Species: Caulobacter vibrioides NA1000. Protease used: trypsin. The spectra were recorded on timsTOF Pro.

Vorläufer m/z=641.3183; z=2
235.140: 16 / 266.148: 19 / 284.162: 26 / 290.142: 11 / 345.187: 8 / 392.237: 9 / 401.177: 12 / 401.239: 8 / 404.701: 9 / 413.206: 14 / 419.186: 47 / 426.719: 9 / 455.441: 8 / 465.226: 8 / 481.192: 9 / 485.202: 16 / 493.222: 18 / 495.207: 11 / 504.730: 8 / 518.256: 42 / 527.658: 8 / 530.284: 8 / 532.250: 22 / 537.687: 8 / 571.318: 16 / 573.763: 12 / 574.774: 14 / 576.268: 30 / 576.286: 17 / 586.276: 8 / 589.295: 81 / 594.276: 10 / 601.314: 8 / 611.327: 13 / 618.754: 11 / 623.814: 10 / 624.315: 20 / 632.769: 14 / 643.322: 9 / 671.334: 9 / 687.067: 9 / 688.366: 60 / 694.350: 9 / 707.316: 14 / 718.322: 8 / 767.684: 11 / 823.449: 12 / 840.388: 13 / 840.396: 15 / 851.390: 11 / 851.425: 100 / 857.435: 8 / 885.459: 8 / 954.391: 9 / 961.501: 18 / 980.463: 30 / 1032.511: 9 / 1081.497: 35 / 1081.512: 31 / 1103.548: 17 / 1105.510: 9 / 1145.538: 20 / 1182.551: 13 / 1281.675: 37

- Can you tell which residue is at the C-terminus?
  R (arginine).

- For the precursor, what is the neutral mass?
  Using (m/z − 1.00728) × 2, the mass is 1280.622 Da.

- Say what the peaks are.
  290.142 y2 +DR | 419.186 y3 +E | 518.256 y4 +V | 589.295 y5 +A | 688.366 y6 +V | 851.425 y7 +Y | 980.463 y8 +E | 1081.512 y9 +T | 1182.551 y10 +T | 594.276 b5 | 401.177 y3-H2O | 671.334 y6-NH3 | 532.250 y9-H2O(2+) | 284.162 b3-H2O | 413.206 b4-H2O | 576.268 b5-H2O | 495.207 int(TTEY)

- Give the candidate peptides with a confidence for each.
  VTTEYVAVEDR, 0.99

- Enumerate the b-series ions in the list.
  b5.

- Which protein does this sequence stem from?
  Uncharacterized protein (CCNA_03147, A0A0H3CE24), residues 52 to 62.

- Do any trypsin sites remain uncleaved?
  The peptide contains none.